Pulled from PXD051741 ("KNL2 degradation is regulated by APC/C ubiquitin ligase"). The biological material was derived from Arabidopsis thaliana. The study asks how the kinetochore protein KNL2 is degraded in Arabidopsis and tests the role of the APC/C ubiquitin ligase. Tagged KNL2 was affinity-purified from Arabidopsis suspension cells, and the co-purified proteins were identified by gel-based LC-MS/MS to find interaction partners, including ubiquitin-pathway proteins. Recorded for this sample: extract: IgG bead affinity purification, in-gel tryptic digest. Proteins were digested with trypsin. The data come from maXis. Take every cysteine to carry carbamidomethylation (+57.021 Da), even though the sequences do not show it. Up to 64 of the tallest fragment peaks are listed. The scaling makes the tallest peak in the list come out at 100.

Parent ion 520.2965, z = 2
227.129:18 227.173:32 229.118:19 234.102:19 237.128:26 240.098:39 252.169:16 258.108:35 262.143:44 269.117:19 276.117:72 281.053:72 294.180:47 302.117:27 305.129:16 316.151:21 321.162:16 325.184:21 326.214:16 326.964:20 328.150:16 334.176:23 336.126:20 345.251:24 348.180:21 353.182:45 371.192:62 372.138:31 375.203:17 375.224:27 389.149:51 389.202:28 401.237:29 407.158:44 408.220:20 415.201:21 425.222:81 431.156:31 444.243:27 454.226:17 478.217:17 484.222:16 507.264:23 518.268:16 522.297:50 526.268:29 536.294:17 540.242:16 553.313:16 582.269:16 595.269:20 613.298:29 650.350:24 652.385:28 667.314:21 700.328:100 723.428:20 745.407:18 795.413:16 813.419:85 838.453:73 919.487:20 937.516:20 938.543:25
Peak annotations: b2 227.173; internal SST-H2O 258.108; internal SST 276.117; y2 294.180; internal LSST 389.202; internal LLSS 401.237; internal SSTM 407.158; y3 425.222; y4 526.268; y5 613.298; y6 700.328; y7-H2O 795.413; y7 813.419
Putative peptide: LLLSSTMFK - 0.99
Mods: none; Chemical formula: C48H82N10O13S; Cleavages seen: 6 of 8; Stretches of unproven order: F8-K9